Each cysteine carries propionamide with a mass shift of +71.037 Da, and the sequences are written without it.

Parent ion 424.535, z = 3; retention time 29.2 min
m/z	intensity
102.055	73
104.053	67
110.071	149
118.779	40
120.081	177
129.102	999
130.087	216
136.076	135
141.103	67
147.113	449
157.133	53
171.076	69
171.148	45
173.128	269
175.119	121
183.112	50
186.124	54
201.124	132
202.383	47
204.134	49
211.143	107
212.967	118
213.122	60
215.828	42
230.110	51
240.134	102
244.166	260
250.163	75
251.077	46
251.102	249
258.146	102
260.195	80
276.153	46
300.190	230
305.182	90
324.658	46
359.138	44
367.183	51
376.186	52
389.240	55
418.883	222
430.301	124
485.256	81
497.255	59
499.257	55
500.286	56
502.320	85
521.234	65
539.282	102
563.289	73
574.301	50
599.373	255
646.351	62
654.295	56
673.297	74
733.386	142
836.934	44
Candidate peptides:
1. DYKNPDSFTGK - 0.99
PTMs: none
Monoisotopic mass: 1270.5830 Da
Share of listed intensity explained: 41%
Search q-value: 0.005
Neutral mass: 1270.583 Da
Residues whose order the peaks leave open: D1-Y2, K3-N4, P5-D6, S7-F8
Interpreted peaks: 120.081 -> immonium F, 129.102 -> y(1)-H2O, 130.087 -> y(1)-NH3, 136.076 -> immonium Y, 147.113 -> y(1), 186.124 -> y(2)-H2O, 204.134 -> y(2), 251.102 -> a(2), 305.182 -> y(3), 367.183 -> y(7)-H2O++, 376.186 -> y(7)++, 497.255 -> y(9)++, 521.234 -> b(4), 539.282 -> y(5)

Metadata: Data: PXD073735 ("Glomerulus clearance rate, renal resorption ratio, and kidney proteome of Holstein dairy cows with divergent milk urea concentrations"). Origin (species): Bos taurus. Recorded for this sample: strain: German Holstein; material: kidney cortex and medulla; medium: total mixed ration, 15% crude protein. The enzyme used for digestion was trypsin. For these measurements the instrument was Q Exactive HF.